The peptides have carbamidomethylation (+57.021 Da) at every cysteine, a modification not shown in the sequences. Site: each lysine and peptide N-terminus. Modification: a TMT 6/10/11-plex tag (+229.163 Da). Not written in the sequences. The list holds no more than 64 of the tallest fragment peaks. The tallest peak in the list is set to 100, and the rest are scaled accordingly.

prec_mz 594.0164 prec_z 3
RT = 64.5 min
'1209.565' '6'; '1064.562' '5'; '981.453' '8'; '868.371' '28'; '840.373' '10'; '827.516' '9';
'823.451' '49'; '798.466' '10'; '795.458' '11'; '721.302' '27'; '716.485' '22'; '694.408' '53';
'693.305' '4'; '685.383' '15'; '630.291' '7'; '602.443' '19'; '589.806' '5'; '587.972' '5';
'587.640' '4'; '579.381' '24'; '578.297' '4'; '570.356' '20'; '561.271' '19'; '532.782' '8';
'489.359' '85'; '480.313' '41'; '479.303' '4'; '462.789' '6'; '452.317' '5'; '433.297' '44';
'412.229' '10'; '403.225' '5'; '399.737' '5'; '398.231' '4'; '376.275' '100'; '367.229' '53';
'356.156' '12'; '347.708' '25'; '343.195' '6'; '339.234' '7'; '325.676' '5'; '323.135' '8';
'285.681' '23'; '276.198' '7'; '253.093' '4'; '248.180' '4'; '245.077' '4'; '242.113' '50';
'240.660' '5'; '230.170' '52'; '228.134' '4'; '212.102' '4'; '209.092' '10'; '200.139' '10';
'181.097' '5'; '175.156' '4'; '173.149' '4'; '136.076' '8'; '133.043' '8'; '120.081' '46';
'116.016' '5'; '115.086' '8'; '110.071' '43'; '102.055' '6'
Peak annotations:
102.055 E immonium
110.071 H immonium
200.139 internal-NL-CO
228.134 internal-NL
230.170 intact tag
240.660 b2++
242.113 internal-P(+15.99)Q
245.077 internal-DE
339.234 a1
347.708 b4++
356.156 internal-P(+15.99)QN
367.229 b1
376.275 y1
403.225 b5-H2O++
412.229 b5++
452.317 a2
479.303 y6++
480.313 b2
489.359 y2
532.782 b7++
579.381 b3
589.806 b8++
602.443 y3
694.408 b4
716.485 y4
795.458 a5
823.451 b5
827.516 y5-NH3
1064.562 b7
Possible identities:
* HLVDEP(+15.99)QNLIK	leaning
Neutral mass: 1779.027 Da

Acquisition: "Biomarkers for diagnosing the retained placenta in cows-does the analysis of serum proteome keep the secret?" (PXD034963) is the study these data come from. Taxon: Bos taurus. The study asked whether the serum proteome of dairy cows reveals biomarkers of retained placenta. Serum collected 12-24 h after calving from 9 cows with retained placenta and 6 with physiologic puerperium was compared by TMT-labelled LC-MS/MS, with each run holding five samples plus a pooled internal standard. The protease used was trypsin. MS used: Q Exactive.